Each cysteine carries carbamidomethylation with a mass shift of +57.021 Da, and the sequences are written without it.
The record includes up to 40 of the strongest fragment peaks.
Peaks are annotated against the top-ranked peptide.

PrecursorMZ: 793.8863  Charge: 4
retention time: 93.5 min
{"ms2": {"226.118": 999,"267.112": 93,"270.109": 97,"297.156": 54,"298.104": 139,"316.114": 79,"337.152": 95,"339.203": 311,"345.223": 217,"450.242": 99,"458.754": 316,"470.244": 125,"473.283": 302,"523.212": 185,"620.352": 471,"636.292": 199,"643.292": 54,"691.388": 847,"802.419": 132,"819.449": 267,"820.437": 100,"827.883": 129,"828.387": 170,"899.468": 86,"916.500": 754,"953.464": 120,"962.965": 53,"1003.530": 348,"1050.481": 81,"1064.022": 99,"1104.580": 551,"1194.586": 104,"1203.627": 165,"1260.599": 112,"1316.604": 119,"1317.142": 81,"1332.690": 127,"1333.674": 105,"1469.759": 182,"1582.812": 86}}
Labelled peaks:
345.223 → y3 +GLR
473.283 → y4 +Q
620.352 → y5 +F
691.388 → y6 +A
819.449 → y7 +Q
916.500 → y8 +P
458.754 → y8^2
1003.530 → y9 +S
1104.580 → y10 +T
1332.690 → y12 +EV
1469.759 → y13 +H
1194.586 → y20^2
316.114 → b3 +EGE
802.419 → y7-NH3
899.468 → y8-NH3
450.242 → y8-NH3^2
298.104 → b3-H2O
523.212 → b5-H2O
226.118 → PQ internal
297.156 → PQA internal
339.203 → PQL internal
470.244 → PQLM internal
Leading candidate: EGEPQLMYVDQHYIHEVTSPQAFQGLR
Confidence in the match: 0.99
Runners-up: none close
Calculated monoisotopic mass: 3171.5084 Da | Intensity explained: 77% | Backbone bonds with an ion: 12 of 26 | Source protein: 3-isopropylmalate dehydratase large subunit (leuC, Q8DTG4) | Residues: 20-46 | Taxon: Streptococcus mutans | Stretches of unproven order: E1-E3, P4-M7, Y8-I14, E16-V17, G25-R27

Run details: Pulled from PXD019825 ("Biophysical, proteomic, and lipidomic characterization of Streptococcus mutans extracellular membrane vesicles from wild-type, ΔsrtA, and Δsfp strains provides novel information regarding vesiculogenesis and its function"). Source organism: Streptococcus mutans serotype C. Sample details: material: cytoplasmic membrane; medium: Terleckyj defined medium; genotype: srtA deletion. enzyme=trypsin. Tandem mass spectra were obtained on Q Exactive HF.